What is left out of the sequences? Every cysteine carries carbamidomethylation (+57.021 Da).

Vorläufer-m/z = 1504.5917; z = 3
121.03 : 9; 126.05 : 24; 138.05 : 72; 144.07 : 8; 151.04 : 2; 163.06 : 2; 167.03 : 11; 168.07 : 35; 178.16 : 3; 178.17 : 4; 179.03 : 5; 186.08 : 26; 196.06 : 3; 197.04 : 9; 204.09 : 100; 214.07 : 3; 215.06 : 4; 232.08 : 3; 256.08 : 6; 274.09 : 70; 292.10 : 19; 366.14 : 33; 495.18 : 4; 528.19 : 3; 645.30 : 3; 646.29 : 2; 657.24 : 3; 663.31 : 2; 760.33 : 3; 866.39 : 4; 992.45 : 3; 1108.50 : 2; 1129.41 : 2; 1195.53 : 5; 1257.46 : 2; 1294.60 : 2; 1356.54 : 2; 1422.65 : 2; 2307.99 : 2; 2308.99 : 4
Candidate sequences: unassigned

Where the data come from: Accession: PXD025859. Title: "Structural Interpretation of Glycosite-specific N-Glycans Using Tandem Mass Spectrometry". The proteins underwent trypsin digestion. Mass spectrometer: Orbitrap Fusion Lumos. Fragmentation method: HCD.